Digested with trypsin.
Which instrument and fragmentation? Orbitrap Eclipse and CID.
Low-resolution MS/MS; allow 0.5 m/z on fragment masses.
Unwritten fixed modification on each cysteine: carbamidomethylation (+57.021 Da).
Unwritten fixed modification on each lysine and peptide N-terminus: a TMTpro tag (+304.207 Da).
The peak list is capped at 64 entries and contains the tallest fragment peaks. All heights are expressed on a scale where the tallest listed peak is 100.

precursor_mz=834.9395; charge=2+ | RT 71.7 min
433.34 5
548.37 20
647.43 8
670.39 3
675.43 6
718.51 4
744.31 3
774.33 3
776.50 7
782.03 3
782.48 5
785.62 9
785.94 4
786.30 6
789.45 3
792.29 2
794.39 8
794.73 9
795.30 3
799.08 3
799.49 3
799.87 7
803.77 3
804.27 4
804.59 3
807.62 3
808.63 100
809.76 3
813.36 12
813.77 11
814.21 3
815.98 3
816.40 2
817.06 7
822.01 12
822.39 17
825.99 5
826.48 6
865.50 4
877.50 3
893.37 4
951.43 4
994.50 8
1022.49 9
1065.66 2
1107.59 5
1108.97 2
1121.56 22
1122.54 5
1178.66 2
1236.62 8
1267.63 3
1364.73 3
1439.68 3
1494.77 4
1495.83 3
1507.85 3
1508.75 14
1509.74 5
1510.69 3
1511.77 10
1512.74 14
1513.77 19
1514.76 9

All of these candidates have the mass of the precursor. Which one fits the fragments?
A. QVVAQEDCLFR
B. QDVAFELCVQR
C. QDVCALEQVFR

B, sequence QDVAFELCVQR.

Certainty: 99%
Peak identities:
433.34 → b1
548.37 → b2
647.43 → b3
675.43 → y5
718.51 → b4
825.99 → prec-H2O 2+
865.50 → b5
951.43 → y7
994.50 → b6
1022.49 → y8
1107.59 → b7
1121.56 → y9
1122.54 → y9 M+1
1236.62 → y10
1267.63 → b8
1494.77 → b10
1495.83 → b10 M+1